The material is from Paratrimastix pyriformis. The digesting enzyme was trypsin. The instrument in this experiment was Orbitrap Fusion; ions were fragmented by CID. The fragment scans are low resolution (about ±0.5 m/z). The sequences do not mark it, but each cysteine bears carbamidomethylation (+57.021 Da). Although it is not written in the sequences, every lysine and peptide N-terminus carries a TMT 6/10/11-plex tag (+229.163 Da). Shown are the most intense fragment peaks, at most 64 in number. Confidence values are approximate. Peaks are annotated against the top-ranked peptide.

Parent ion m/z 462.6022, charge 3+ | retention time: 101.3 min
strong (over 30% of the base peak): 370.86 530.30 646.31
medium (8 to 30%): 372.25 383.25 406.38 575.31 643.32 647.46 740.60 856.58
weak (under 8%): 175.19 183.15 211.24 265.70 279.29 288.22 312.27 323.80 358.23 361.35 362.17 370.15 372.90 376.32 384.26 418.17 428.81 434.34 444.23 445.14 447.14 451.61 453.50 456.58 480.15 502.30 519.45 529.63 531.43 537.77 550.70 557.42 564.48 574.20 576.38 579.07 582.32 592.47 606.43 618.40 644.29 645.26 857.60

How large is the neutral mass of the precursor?
1384.785 Da [(m/z − 1.00728) × 3].

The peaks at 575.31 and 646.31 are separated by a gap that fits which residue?
The interval measures 71.00 and matches alanine (A), residue mass 71.04.

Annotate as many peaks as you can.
{"y1": 175.19, "y2": 312.27, "y3": 383.25, "y4": 530.30, "y5": 643.32, "y6": 740.60, "y6^2": 370.86, "y7^2": 406.38, "b1": 361.35, "b3": 575.31, "b4": 646.31, "b5^2": 372.25, "b6": 856.58, "b6^2": 428.81, "b7^2": 502.30, "b9^2": 606.43, "b2-H2O": 444.23, "b1 isotope": 362.17, "y3 isotope": 384.26, "y4 isotope": 531.43, "b3 isotope": 576.38, "y5 isotope": 644.29, "b4 isotope": 647.46, "b6 isotope": 857.60}

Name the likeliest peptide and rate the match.
* MTLAPLFAHR, high